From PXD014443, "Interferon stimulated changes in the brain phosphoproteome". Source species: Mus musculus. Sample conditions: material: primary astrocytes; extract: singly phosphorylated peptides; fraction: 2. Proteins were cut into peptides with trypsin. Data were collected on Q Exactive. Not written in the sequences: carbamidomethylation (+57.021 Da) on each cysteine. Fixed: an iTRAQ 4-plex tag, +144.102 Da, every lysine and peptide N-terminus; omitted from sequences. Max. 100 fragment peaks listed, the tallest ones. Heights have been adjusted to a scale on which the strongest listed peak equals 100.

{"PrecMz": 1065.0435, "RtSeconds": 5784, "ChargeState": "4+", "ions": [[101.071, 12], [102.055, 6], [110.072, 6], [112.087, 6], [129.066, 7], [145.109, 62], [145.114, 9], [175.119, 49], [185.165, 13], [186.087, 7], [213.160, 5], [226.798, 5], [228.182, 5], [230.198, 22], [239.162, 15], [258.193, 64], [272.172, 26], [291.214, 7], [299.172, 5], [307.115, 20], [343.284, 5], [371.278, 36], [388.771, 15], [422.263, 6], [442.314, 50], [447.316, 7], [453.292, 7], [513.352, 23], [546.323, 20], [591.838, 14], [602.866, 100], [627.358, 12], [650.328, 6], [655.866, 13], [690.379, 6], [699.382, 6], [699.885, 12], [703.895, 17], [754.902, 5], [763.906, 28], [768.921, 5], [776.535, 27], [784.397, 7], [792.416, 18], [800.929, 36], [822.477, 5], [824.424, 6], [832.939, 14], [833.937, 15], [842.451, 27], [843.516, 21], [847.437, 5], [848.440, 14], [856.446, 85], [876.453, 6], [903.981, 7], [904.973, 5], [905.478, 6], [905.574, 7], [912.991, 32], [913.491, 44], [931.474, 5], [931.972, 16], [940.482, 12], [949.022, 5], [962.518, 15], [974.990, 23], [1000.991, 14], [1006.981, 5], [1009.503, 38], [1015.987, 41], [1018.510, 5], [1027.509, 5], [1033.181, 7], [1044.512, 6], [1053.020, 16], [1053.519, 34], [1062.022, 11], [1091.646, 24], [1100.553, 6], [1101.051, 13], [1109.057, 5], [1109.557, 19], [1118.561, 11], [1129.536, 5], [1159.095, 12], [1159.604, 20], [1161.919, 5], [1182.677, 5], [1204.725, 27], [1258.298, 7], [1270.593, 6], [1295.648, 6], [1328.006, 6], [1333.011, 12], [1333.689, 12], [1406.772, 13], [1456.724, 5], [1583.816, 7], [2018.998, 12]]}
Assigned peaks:
101.071 imm(Q)
102.055 imm(E)
112.087 imm(R-NH3)
129.066 int. AG
145.109 whole tag
175.119 y_1
185.165 int. LV-CO
186.087 int. GQ
213.160 int. LV
230.198 a_1
258.193 b_1
299.172 int. GQL
343.284 a_2
371.278 b_2
388.771 y_4 2+
422.263 b_7 2+
442.314 b_3
447.316 y_2
453.292 y_5 2+
513.352 b_4
546.323 y_7 2+
591.838 b_10 2+
602.866 y_8 2+
627.358 b_11 2+
655.866 b_12 2+
690.379 b_13-H2O 2+
699.382 b_13 2+
703.895 y_10 2+
754.902 b_14-H2O 2+
763.906 b_14 2+
776.535 y_4
792.416 b_15 2+
824.424 y_12-NH3 2+
832.939 y_12 2+
843.516 b_7
847.437 b_16-H2O 2+
856.446 b_16 2+
876.453 y_13 2+
903.981 b_17-H2O 2+
905.574 y_5
912.991 b_17 2+
913.491 b_17 2+ iso1
931.474 y_14-H2O 2+
931.972 y_14-NH3 2+
940.482 y_14 2+
962.518 b_18 2+
974.990 y_15-H3PO4 2+
1018.510 y_16-H3PO4 2+
1062.022 y_17-H3PO4 2+
1091.646 y_7
1118.561 y_18-H3PO4 2+
1182.677 b_10
1204.725 y_8
1406.772 y_10
1583.816 b_15
Best match: LIAASSRPNQAGSEGQLVLSSS(+79.97)QSEESDLGEEGKKR
Reliability: 70%
Competing matches: LIAASSRPNQAGSEGQLVLSSSQS(+79.97)EESDLGEEGKKR (prob. 10%); LIAASSRPNQAGSEGQLVLSS(+79.97)SQSEESDLGEEGKKR (prob. 10%); LIAASSRPNQAGSEGQLVLS(+79.97)SSQSEESDLGEEGKKR (prob. 5%)
The doubt is over which residue is modified.
Precursor neutral mass: 4256.145 Da